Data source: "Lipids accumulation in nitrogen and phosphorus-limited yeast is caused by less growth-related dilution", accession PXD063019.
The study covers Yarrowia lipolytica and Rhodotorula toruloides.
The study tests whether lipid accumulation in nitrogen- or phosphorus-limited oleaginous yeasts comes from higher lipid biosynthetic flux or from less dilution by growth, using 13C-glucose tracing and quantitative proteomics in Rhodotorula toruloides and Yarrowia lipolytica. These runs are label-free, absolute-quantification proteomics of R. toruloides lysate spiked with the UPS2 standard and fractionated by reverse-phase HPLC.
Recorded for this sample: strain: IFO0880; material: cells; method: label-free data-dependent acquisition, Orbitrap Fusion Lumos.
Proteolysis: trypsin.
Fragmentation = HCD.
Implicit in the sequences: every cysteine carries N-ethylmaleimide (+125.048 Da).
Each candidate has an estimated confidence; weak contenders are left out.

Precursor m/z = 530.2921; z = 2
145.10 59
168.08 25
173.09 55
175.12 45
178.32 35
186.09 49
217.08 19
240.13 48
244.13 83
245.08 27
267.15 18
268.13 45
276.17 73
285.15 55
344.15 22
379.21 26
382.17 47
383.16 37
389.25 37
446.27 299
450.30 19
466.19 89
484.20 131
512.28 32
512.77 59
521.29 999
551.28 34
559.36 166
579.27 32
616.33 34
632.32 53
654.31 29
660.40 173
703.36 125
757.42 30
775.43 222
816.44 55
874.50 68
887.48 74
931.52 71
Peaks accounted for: 168.08 [b2-H2O]; 175.12 [y1]; 186.09 [b2]; 217.08 [int(DT)]; 267.15 [b3-H2O]; 268.13 [b3-NH3]; 276.17 [y2]; 285.15 [b3]; 379.21 [y7-H2O(2+)]; 382.17 [b4-H2O]; 383.16 [b4-NH3]; 389.25 [y3]; 446.27 [y4]; 484.20 [b5-NH3]; 521.29 [parent-H2O(2+)]; 559.36 [y5]; 654.31 [b7-NH3]; 660.40 [y6]; 757.42 [y7-H2O]; 775.43 [y7]; 874.50 [y8]; 931.52 [y9]
Possible identities:
1. QGVDTLGLTR: confident
PTMs: none
Monoisotopic mass: 1058.5720 Da
Precursor error: -2.2 ppm
Matched intensity: 74%
Bonds covered: 9 of 9
Likely interfering peptide: TAAIAGDLEAK [z=2] - 173.09 [b2]; 244.13 [b3]; 632.32 [y6]; 703.36 [y7]; 816.44 [y8]; 887.48 [y9]